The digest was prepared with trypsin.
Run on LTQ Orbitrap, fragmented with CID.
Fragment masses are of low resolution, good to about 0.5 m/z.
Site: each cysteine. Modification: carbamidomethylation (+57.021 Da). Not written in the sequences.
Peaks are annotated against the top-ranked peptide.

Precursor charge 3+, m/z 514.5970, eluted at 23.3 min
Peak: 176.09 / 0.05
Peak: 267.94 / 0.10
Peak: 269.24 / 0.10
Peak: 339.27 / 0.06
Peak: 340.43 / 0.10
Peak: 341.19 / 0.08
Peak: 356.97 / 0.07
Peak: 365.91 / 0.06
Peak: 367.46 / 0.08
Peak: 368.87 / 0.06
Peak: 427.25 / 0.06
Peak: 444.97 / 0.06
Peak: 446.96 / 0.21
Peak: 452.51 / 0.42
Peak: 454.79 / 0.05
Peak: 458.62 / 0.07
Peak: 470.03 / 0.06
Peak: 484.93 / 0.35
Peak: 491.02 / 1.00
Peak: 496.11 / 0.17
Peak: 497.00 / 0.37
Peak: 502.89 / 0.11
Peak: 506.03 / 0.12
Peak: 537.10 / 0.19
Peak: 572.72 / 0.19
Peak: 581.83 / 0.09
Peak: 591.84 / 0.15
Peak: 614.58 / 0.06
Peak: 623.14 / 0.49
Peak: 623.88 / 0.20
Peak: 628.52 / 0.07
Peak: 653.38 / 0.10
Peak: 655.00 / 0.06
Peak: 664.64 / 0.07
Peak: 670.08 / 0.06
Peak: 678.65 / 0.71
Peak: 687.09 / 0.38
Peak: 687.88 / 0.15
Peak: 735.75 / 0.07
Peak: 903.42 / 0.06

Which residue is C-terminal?
Arginine, R.

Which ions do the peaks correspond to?
653.38 [y5], 903.42 [y7 +IH], 452.51 [y7 2+], 572.72 [y10 2+ +AGI], 623.14 [y11 2+ +T], 687.09 [y12 2+ +Q], 458.62 [y12 3+], 735.75 [y13 2+ +P], 491.02 [y13 3+], 269.24 [a3], 537.10 [y9 2+ or b11-H2O 2+]

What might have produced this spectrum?
1. APQTAGIIHSDFER 0.99

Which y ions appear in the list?
y5, y7, y10, y11, y12 and y13.

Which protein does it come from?
Ribosome-binding ATPase YchF (ychF, A0A2T5IIE0), residues 304 to 317.

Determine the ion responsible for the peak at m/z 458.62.
You are looking at y12 3+ at m/z 458.62, which corresponds to the last 12 residues (QTAGIIHSDFER), charge 3+.

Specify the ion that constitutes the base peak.
mz=491.02; ion=y13 3+; description=the last 13 residues (PQTAGIIHSDFER), charge 3+